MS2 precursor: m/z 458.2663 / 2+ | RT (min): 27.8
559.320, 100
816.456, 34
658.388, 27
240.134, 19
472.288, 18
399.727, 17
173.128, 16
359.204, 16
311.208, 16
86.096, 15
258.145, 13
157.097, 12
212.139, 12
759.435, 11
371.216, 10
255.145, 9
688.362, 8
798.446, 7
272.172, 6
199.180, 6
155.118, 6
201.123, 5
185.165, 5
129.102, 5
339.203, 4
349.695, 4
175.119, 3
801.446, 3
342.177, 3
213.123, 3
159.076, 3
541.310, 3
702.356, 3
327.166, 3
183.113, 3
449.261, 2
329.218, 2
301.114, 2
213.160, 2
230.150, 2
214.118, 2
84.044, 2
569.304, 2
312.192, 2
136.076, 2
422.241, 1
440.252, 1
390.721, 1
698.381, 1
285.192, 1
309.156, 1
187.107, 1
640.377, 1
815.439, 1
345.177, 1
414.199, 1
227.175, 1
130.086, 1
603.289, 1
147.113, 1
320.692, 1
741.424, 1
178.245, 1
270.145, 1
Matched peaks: {"175.12": "y1", "272.17": "y2", "359.20": "y3", "472.29": "y4", "559.32": "y5", "658.39": "y6", "759.44": "y7", "816.46": "y8", "157.10": "b2", "258.15": "b3", "255.15": "y2-NH3", "342.18": "y3-NH3", "541.31": "y5-H2O", "640.38": "y6-H2O", "320.69": "y6-H2O++", "371.22": "y7-H2O++", "798.45": "y8-H2O", "399.73": "y8-H2O++", "240.13": "b3-H2O", "339.20": "b4-H2O", "129.10": "a2", "230.15": "a3", "449.26": "precursor-H2O++", "159.08": "GT internal", "173.13": "TV-CO internal", "183.11": "TV-H2O internal", "187.11": "VS internal", "201.12": "TV internal", "345.18": "GTVS internal", "86.10": "immonium L/I"}
Likeliest peptide: VGTVSLSPR (prob. 0.99)
PTMs: none
Formula: C39H70N12O13
Theoretical neutral mass: 914.5185 Da
Mass error: -0.5 ppm
Explained intensity: 79%
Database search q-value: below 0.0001
Precursor neutral mass: 914.518 Da
Stretches of unproven order: none

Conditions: The specimen is from Prevotella intermedia ATCC 25611 = DSM 20706. Conditions of this sample: strain: ATCC 25611. Proteins were proteolysed with trypsin. The measurements were made on Orbitrap Fusion Lumos.